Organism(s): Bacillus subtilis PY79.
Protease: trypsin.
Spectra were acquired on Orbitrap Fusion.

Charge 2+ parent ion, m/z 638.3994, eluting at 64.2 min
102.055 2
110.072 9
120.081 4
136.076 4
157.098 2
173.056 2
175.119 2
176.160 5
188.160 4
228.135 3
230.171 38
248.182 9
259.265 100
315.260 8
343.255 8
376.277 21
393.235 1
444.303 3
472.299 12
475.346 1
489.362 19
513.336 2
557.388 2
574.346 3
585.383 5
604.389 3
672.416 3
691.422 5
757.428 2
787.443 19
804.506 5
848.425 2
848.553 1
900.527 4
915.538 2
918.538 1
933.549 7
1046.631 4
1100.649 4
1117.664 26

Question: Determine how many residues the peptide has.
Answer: 7 amino acid residues.

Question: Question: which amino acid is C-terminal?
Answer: The residue is lysine (K).

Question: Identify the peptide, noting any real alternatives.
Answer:
- (+229.16)-IELSDLK(+229.16) [90%]
- (+229.16)-LELSDLK(+229.16) [5%]

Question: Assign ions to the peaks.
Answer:
| m/z | ion |
|---|---|
| 102.06 | imm E |
| 230.17 | intact tag |
| 315.26 | a1 |
| 343.26 | b1 |
| 376.28 | y1 |
| 444.30 | a2 |
| 472.30 | b2 |
| 489.36 | y2 |
| 557.39 | a3 |
| 585.38 | b3 |
| 604.39 | y3 |
| 672.42 | b4 |
| 691.42 | y4 |
| 787.44 | b5 |
| 804.51 | y5 |
| 900.53 | b6 |
| 915.54 | y6-H2O |
| 933.55 | y6 |